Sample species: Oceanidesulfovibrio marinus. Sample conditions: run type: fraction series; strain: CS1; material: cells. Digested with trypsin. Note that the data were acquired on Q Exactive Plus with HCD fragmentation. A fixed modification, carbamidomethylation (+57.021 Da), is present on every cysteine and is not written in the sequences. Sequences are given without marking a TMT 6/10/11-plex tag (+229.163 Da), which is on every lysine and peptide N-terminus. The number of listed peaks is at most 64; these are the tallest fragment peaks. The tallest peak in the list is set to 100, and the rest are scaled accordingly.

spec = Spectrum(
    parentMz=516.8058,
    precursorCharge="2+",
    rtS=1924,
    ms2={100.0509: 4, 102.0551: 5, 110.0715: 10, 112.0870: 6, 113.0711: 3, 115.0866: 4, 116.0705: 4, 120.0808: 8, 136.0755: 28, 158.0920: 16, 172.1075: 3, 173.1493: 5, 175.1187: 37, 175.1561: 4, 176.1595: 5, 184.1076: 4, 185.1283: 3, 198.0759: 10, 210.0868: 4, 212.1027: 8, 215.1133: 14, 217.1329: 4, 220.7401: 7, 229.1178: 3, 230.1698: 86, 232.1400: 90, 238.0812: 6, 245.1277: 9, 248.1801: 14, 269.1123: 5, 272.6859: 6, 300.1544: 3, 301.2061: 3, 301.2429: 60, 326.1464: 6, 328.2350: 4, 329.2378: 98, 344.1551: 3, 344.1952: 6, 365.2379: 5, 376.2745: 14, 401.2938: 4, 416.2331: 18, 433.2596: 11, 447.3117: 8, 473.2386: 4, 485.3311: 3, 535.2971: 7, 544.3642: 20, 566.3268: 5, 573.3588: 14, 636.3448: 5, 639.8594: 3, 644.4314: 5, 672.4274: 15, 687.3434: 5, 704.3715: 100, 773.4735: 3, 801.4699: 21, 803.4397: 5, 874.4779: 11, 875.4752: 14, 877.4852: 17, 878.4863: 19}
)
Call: VPFVEGR (almost certain)
Modified residues: only the fixed ones | Precursor mass error: +0.4 ppm | Explained intensity: 66% | Bonds covered: 5 of 6 | Protein: Type I-C CRISPR-associated protein Cas8c/Csd1 (cas8c, A0ABX6NI11) | Location: 75-81 | Organism: Oceanidesulfovibrio marinus | Observed mass: 1031.597 Da
Interpreted peaks: E immonium 102.0551; R-NH3 immonium 112.0870; F immonium 120.0808; y1-NH3 158.0920; y1 175.1187; y2-NH3 215.1133; int. PF-CO 217.1329; int. VE 229.1178; intact tag 230.1698; y2 232.1400; int. PF 245.1277; a1 301.2429; b1 329.2378; y3-NH3 344.1551; int. PFV 344.1952; int. PFVE 473.2386; b3 573.3588; a4 644.4314; b4 672.4274; y6-NH3 687.3434; y6 704.3715; a5 773.4735; b5 801.4699